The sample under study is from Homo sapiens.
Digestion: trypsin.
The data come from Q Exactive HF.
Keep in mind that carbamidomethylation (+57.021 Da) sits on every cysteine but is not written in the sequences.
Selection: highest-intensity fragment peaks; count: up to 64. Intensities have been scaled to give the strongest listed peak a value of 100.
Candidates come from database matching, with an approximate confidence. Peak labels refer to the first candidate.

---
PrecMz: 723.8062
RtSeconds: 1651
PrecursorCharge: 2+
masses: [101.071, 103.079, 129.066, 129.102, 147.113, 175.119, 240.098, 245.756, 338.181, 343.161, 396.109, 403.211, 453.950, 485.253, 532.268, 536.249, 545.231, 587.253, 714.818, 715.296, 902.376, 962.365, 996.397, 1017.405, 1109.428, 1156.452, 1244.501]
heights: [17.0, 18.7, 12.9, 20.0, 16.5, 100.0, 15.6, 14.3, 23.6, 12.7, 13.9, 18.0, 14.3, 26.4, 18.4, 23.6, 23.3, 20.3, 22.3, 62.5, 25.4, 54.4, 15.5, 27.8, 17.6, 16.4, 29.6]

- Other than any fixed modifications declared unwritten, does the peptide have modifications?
  No, none.

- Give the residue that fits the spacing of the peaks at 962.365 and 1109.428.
  Peak-to-peak difference 147.063; matches phenylalanine (F), residue mass 147.068.

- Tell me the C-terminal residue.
  The residue is arginine (R).

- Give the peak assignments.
  m/z 175.119: y1 +R
m/z 338.181: y2 +Y
m/z 485.253: y3 +F
m/z 902.376: y6 +CQE
m/z 1017.405: y7 +D
m/z 587.253: y8 2+ +R
m/z 545.231: b5
m/z 962.365: b8 +CQE
m/z 1109.428: b9 +F
m/z 715.296: parent-NH3 2+
m/z 101.071: Q immonium

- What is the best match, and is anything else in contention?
  1. SGERDCQEFYR [confident]

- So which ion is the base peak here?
  Identity of m/z 175.119: y1 - the last residue (R), charge 1+.

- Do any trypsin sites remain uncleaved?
  Missed cleavages: 1; C-terminal to R4.

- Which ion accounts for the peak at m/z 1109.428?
  The ion b9 accounts for m/z 1109.428: the first 9 residues (SGERDCQEF), charge 1+.